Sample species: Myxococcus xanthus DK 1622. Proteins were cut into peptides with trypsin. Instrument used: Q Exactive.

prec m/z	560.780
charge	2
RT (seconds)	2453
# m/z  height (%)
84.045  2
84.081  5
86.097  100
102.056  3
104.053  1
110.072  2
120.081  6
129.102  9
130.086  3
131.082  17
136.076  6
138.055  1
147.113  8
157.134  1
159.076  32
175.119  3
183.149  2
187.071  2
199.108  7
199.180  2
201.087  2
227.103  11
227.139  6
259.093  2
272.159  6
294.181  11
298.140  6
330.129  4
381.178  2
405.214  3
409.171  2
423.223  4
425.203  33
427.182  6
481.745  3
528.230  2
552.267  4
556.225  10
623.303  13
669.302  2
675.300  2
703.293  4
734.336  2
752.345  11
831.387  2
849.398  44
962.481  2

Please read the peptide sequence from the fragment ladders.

The neutral mass of the precursor (m/z 560.780, 2+) is 1119.545 Da.

y series, reading in from the C-terminus, initial value water plus a proton (19.018):
y1 147.113: +128.095 = K
y2 294.181: +147.068 = F
y3 423.223: +129.042 = E
y4 552.267: +129.044 = E
y5 623.303: +71.036 = A
y6 752.345: +129.042 = E
y7 849.398: +97.053 = P
y8 962.481: +113.083 = L/I
End of the y ladder to MH+: 158.07 = a gap that could be A + S, or G + T

Here is the b series, read from the N-terminus and starting from a proton (1.007):
b2 159.076: +158.069 = a gap that could be A + S, or G + T
b3 272.159: +113.083 = L/I

That gives (158.069 Da)LPEAEEFK; these steps do not settle the rest. L stands for leucine or isoleucine, which have the same mass.

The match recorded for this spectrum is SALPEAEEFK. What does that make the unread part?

The gap of 158.069 is SA, calculated 158.069.
Its calculated mass is 1119.545 Da, and the precursor gives 1119.545.

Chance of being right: 99%
Peak identities:
m/z 84.045: immonium E-H2O
m/z 84.081: immonium K-NH3
m/z 86.097: immonium L/I
m/z 102.056: immonium E
m/z 120.081: immonium F
m/z 129.102: y1-H2O
m/z 130.086: y1-NH3
m/z 131.082: a2
m/z 147.113: y1
m/z 159.076: b2
m/z 199.108: internal PE-CO
m/z 201.087: internal EA
m/z 227.103: internal PE
m/z 259.093: internal EE
m/z 272.159: b3
m/z 294.181: y2
m/z 298.140: internal PEA
m/z 330.129: internal EAE
m/z 405.214: y3-H2O
m/z 423.223: y3
m/z 425.203: y7(2+)
m/z 427.182: internal PEAE
m/z 481.745: y8(2+)
m/z 552.267: y4
m/z 556.225: internal PEAEE
m/z 623.303: y5
m/z 703.293: internal PEAEEF
m/z 734.336: y6-H2O
m/z 752.345: y6
m/z 831.387: y7-H2O
m/z 849.398: y7
m/z 962.481: y8